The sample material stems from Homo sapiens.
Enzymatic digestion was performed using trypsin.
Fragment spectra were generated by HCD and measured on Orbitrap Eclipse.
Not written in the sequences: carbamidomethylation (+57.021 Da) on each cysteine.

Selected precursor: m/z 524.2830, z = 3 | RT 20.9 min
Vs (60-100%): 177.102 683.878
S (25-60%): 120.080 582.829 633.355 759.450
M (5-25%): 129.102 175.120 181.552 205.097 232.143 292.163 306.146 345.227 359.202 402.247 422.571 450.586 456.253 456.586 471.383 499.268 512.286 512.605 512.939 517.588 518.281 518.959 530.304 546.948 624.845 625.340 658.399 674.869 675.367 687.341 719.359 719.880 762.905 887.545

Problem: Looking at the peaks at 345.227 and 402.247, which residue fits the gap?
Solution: Delta = 57.020; match: glycine (G) (residue mass 57.021).

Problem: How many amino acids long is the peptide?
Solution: 14 amino acid residues.

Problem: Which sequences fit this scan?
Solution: GFTTNYKTKQGGLR
Posterior probability: 0.99
Other possibilities: -

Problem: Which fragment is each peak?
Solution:
120.080 immonium F
175.120 y1
177.102 a2
205.097 b2
306.146 b3
345.227 y3
402.247 y4
422.571 y11^3
456.253 y12^3
456.586 y12^3+i
518.281 parent-H2O^3
530.304 y5
582.829 y10^2
624.845 y11-NH3^2
633.355 y11^2
658.399 y6
674.869 y12-H2O^2
675.367 y12-NH3^2
683.878 y12^2
759.450 y7
887.545 y8